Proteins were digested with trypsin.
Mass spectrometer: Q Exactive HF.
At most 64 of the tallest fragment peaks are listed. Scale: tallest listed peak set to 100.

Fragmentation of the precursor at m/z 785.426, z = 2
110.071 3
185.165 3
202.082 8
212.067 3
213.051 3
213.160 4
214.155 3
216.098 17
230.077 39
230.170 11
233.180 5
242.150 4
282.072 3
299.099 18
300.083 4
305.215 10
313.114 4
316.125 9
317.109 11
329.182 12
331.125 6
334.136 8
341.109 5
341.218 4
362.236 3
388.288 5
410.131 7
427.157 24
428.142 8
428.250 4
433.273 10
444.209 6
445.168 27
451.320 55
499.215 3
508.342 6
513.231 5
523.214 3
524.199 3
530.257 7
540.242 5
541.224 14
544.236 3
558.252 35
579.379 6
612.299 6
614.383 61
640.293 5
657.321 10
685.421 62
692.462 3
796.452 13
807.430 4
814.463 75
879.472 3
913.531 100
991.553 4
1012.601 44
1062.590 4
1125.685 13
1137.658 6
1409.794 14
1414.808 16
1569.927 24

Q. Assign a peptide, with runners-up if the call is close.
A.
1) NDSQLVVEAYK[TMTpro] (confident)

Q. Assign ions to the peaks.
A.
internal LV-CO	185.165
a(2)	202.082
b(2)-H2O	212.067
b(2)-NH3	213.051
internal LV	213.160
internal QL-CO	214.155
internal SQ	216.098
b(2)	230.077
internal QL	242.150
b(3)-H2O	299.099
b(3)-NH3	300.083
cleaved tag	305.215
internal DSQ-H2O	313.114
b(3)	317.109
internal SQL	329.182
internal DSQ	331.125
internal QLV	341.218
b(4)-H2O	427.157
b(4)-NH3	428.142
internal SQLV	428.250
internal DSQL	444.209
b(4)	445.168
y(1)	451.320
a(5)	530.257
b(5)-H2O	540.242
b(5)-NH3	541.224
b(5)	558.252
y(2)	614.383
b(6)-NH3	640.293
b(6)	657.321
y(3)	685.421
y(4)-H2O	796.452
y(4)	814.463
y(5)	913.531
y(6)	1012.601
y(7)	1125.685

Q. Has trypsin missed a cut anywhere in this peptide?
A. There are none.

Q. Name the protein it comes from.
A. Formin-binding protein 1 (Fnbp1, Q8R511), residues 263 to 273.